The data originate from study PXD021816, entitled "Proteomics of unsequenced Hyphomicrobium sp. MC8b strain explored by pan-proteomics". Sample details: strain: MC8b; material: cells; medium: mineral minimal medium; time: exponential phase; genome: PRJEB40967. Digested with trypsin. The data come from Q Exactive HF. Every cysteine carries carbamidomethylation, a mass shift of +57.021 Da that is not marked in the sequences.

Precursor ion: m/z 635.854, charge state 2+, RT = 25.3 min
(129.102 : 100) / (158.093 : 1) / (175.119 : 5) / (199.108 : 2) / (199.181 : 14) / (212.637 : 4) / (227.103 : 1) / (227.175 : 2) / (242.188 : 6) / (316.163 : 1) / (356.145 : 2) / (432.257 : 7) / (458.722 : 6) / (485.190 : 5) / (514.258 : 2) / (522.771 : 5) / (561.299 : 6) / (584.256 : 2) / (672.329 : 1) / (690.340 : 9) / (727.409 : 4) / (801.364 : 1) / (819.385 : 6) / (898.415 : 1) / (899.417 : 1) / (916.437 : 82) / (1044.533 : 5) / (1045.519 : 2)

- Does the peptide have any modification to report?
  Nope.

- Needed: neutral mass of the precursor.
  Subtract 1.00728 from the m/z and multiply the result by 2: 1269.693 Da.

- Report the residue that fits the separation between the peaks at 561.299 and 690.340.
  Gap of 129.041 observed, consistent with residue mass 129.043 for glutamate (E).

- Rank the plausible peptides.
  LLKPEEEVSAR
Certainty: 99%

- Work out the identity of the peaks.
  158.093 y1-17
175.119 y1
199.108 int PE-28
199.181 a2
227.103 int PE
227.175 b2
242.188 int LK
316.163 y3-17
356.145 int PEE
432.257 y4
458.722 y8^2+
485.190 int PEEE
514.258 y9-17^2+
522.771 y9^2+
561.299 y5
584.256 int PEEEV
672.329 y6-18
690.340 y6
819.385 y7
899.417 y8-17
916.437 y8
1044.533 y9

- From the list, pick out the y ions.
  y1, y4, y5, y6, y7, y8 and y9.

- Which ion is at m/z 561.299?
  m/z 561.299 is y5: the last 5 residues (EVSAR), charge 1+.

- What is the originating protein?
  Parvulin-like PPIase (SAMN04488557_3161, A0A1I7NRY9, Hyphomicrobium facile), residues 130 to 140; the same sequence is also encoded elsewhere (other genes: 1).